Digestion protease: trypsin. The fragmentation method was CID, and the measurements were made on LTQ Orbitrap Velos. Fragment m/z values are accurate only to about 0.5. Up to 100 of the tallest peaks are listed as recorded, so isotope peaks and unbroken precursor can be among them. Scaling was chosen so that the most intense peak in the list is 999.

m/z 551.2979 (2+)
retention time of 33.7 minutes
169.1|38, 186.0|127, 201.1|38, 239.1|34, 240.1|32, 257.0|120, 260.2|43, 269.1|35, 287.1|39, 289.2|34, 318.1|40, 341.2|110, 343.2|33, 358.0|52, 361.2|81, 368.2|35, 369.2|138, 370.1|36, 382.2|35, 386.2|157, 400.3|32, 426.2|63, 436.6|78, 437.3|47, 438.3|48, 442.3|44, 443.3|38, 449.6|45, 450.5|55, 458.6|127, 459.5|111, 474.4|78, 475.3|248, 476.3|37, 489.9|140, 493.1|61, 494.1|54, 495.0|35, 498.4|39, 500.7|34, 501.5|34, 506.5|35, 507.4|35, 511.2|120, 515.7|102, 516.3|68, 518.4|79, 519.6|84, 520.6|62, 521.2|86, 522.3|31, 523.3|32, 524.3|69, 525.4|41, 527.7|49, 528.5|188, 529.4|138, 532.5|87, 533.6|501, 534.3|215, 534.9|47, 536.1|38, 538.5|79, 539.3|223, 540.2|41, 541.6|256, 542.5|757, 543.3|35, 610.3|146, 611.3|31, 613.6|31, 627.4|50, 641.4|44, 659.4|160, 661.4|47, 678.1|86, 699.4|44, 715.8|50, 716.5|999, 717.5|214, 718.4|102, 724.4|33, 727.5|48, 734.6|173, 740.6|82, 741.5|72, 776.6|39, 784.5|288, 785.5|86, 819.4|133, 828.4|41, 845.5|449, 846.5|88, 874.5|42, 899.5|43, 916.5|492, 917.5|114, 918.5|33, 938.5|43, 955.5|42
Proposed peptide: ANAEGLANTLK
Estimated confidence: high, 99%
Monoisotopic mass: 1100.5826 Da | Precursor mass error: -1.2 ppm | Intensity explained: 49%
Assignments: 169.1 = b2-NH3; 186.0 = b2; 239.1 = b3-H2O; 257.0 = b3; 260.2 = y2; 361.2 = y3; 368.2 = b4-H2O; 369.2 = b4-NH3; 370.1 = b4-NH3 isotope; 386.2 = b4; 426.2 = b5-NH3; 475.3 = y4; 476.3 = y4 isotope; 539.3 = b6-NH3; 540.2 = b6-NH3 isotope; 542.5 = p-H2O^2+; 610.3 = b7-NH3; 611.3 = b7-NH3 isotope; 627.4 = b7; 641.4 = y6-H2O; 659.4 = y6; 699.4 = y7-NH3; 716.5 = y7; 717.5 = y7 isotope; 724.4 = b8-NH3; 828.4 = y8-NH3; 845.5 = y8; 846.5 = y8 isotope; 916.5 = y9; 917.5 = y9 isotope; 938.5 = b10-NH3; 955.5 = b10